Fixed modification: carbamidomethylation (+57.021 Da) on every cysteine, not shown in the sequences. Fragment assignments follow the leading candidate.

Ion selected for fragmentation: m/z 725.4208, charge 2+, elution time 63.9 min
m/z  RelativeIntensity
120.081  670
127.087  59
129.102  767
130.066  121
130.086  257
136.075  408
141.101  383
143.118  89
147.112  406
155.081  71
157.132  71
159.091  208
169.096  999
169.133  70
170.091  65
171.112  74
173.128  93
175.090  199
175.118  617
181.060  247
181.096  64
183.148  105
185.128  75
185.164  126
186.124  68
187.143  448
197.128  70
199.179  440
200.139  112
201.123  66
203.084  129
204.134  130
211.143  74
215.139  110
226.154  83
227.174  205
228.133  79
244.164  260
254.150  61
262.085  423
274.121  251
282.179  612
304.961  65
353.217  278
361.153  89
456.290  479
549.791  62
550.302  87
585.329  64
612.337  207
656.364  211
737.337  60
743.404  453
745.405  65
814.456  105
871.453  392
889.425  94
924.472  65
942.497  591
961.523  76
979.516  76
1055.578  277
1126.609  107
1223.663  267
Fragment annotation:
y1+: 175.118
a2+: 199.179
b2+: 227.174
internal LPA: 282.179
internal PALA: 353.217
y4+: 456.290
y5+: 585.329
y12++: 612.337
y6+: 656.364
y7+: 743.404
y8+: 871.453
y9-H2O+: 924.472
y9+: 942.497
y10+: 1055.578
y11+: 1126.609
y12+: 1223.663
Matches:
- LLPALAQSAEPALR | 0.99
PTMs: none
Backbone bonds with an ion: 10 of 13
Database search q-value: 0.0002
Source protein: tRNA (guanosine(18)-2'-O)-methyltransferase TARBP1 (Tarbp1, E9Q368)

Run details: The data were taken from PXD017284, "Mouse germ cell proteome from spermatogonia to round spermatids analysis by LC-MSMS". Biological source: Mus musculus. The sample: material: male germ cells; fraction: fraction 4. Enzyme: trypsin. These are HCD spectra acquired on Q Exactive HF.